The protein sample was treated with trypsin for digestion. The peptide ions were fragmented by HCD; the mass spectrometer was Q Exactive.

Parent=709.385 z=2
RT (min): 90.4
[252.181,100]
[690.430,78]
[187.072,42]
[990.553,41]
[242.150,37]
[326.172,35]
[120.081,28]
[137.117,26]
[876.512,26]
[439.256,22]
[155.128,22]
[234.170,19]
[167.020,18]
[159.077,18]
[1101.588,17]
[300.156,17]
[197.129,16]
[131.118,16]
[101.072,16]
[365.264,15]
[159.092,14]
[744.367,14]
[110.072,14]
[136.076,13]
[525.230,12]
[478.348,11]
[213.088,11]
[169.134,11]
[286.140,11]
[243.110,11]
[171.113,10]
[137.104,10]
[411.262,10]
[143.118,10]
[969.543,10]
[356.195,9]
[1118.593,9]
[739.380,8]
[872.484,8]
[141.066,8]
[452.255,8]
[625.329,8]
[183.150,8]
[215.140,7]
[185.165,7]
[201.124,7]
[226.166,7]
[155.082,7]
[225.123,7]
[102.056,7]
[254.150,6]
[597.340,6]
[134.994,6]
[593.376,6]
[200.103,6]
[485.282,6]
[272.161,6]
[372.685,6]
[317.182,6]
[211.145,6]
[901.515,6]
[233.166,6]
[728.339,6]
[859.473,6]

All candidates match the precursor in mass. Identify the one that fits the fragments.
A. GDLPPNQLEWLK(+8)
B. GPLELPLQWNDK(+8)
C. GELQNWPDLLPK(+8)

Best fit: C
Totals of matched b and y ions: 2 for A, 2 for B and 11 for C.

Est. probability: 99%
Matched peaks:
Imm-Q 101.072
Imm-E 102.056
y1-H2O 137.117
y1 155.128
a2 159.077
Imm-W 159.092
internal LP-CO 183.150
b2 187.072
internal LP 211.145
internal PD 213.088
y2-H2O 234.170
internal LQ 242.150
internal QN 243.110
y2 252.181
a3 272.161
b3 300.156
internal PDL 326.172
internal LQN 356.195
y3 365.264
internal PDLL 439.256
y4 478.348
b5-NH3 525.230
y5 593.376
y6 690.430
b6 728.339
y7 876.512
y8 990.553
y9-NH3 1101.588